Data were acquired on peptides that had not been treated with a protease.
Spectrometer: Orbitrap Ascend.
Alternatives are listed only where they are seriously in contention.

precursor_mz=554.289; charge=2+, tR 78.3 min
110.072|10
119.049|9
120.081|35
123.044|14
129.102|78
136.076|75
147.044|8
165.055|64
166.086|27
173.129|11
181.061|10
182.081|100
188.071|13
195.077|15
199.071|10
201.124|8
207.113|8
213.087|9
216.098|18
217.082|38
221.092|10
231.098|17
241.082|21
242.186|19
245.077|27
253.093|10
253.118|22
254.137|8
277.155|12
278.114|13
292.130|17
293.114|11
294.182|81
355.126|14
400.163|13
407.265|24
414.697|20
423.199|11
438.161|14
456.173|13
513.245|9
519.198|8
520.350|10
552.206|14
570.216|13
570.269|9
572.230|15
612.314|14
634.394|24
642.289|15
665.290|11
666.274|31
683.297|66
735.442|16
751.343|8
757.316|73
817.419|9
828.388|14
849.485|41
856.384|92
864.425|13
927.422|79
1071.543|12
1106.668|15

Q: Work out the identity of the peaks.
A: y1 (166.09); y2 (294.18); y3 (407.27); y4 (520.35); y5 (634.39); y6 (735.44); y7 (849.49); y2-NH3 (277.16); b2-H2O (241.08); b3-H2O (355.13); b4-H2O (456.17); b5-H2O (570.22); b6-H2O (683.30); a2 (231.10); immonium F (120.08)

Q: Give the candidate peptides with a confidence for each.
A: EENTNILKF
Match confidence: high, 99%
Further peaks fit a co-eluting peptide: DEIFHDVAY (2+), giving y1 (182.08); b2 (245.08); y2 (253.12); b5 (642.29); y6 (751.34); b6 (757.32); b7 (856.38); y7 (864.43); b8 (927.42)